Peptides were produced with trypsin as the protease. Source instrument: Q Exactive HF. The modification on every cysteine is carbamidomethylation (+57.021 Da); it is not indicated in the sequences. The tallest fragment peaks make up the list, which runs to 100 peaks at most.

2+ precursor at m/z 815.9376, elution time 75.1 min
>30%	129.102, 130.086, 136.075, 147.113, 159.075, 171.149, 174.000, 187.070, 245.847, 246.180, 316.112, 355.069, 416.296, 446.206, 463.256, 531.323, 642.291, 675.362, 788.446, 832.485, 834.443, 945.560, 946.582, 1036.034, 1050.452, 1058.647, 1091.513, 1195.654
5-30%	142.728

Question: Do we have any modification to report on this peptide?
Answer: No modification to report.

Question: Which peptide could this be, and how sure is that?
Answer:
* GEEQEIITVTDLRK, almost certain

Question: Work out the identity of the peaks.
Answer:
147.11,y1
416.30,y3
531.32,y4
832.49,y7
945.56,y8
1058.65,y9
187.07,b2
316.11,b3
129.10,y1-18
130.09,y1-17
159.08,a2

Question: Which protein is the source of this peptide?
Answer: Nod factor export ATP-binding protein I (BATR1942_00940, A0ABM5LTR4), residues 2 to 15.

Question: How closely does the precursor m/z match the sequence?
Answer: Computed m/z 815.9360, giving +2.0 ppm error.

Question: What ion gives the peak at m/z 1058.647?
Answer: For m/z 1058.647, the assignment is y9: the last 9 residues (IITVTDLRK), charge 1+.

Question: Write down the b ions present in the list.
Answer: b2 and b3.